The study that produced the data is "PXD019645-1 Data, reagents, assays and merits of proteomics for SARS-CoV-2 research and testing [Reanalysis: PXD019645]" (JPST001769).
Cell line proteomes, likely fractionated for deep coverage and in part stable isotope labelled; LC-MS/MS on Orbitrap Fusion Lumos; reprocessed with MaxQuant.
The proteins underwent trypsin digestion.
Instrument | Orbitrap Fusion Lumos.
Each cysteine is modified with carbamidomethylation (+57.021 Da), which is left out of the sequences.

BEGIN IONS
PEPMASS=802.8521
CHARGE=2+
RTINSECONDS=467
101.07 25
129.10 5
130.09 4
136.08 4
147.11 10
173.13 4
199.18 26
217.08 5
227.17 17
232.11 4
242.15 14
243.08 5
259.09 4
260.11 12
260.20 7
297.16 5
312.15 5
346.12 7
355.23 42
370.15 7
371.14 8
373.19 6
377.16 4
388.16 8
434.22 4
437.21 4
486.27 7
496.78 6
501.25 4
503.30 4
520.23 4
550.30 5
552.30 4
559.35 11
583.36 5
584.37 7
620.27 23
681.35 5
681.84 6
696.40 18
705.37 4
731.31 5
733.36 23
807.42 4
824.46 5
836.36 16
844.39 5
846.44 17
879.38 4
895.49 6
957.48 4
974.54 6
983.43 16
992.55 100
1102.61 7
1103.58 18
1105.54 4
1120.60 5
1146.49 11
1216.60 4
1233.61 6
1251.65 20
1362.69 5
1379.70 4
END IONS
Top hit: ISEEYFSQTDEEK [0.90]
Mods: none | Error: +0.4 ppm | Bond coverage: 5 of 12 | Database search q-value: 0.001
Interpreted peaks:
- immonium Q, 101.07
- y1-H2O, 129.10
- y1-NH3, 130.09
- immonium Y, 136.08
- y1, 147.11
- a2, 173.13
- b3-H2O, 312.15
- y4, 520.23
- y6-H2O, 731.31
- y7, 836.36
- y8, 983.43
- y9, 1146.49